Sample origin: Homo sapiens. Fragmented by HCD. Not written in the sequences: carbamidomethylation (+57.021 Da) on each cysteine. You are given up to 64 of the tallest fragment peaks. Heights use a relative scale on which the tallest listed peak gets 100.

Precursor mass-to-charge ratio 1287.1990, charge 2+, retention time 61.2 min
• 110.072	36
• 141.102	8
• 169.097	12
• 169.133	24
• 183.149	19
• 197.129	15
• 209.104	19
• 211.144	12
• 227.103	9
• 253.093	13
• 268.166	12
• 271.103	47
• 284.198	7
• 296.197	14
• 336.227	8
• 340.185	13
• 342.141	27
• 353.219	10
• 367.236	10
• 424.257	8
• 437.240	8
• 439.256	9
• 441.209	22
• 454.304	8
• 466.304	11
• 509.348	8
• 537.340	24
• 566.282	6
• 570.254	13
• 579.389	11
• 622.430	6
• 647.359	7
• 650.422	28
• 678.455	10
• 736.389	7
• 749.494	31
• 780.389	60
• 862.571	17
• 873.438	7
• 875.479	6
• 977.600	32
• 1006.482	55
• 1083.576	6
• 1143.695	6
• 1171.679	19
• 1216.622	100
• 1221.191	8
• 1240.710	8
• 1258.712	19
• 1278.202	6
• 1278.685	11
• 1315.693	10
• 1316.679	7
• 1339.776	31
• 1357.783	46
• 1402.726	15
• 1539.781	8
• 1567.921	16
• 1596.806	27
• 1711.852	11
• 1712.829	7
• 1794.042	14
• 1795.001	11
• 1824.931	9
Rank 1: APVVGILVLDGHSVPLPEPLEVAHD, 0.99
Formula: C118H189N29O35; Intensity explained: 91%; Taxon: Homo sapiens
Peaks accounted for: y2 at 271.103 | y3 at 342.141 | y4 at 441.209 | y5 at 570.254 | y7 at 780.389 | y9 at 1006.482 | y11 at 1216.622 | y12 at 1315.693 | y13 at 1402.726 | y14 at 1539.781 | y15 at 1596.806 | y16 at 1711.852 | y17 at 1824.931 | b2 at 169.097 | b3 at 268.166 | b4 at 367.236 | b5 at 424.257 | b6 at 537.340 | b7 at 650.422 | b8 at 749.494 | b9 at 862.571 | b10 at 977.600 | b12 at 1171.679 | b13 at 1258.712 | b14 at 1357.783 | b16 at 1567.921 | y2-H2O at 253.093 | b13-H2O at 1240.710 | b14-H2O at 1339.776 | a2 at 141.102 | a6 at 509.348 | a7 at 622.430 | a12 at 1143.695 | parent-H2O++ at 1278.202 | parent-NH3++ at 1278.685 | internal PV-CO at 169.133 | internal PL-CO at 183.149 | internal PV at 197.129 | internal AH at 209.104 | internal PL at 211.144 | internal PE at 227.103 | internal GIL at 284.198 | internal PVV at 296.197 | internal LPE at 340.185 | internal PVVG at 353.219 | internal PLPE at 437.240 | internal PLEV at 439.256 | internal PVVGI at 466.304 | internal PEPLE at 566.282 | internal PVVGIL at 579.389 | immonium H at 110.072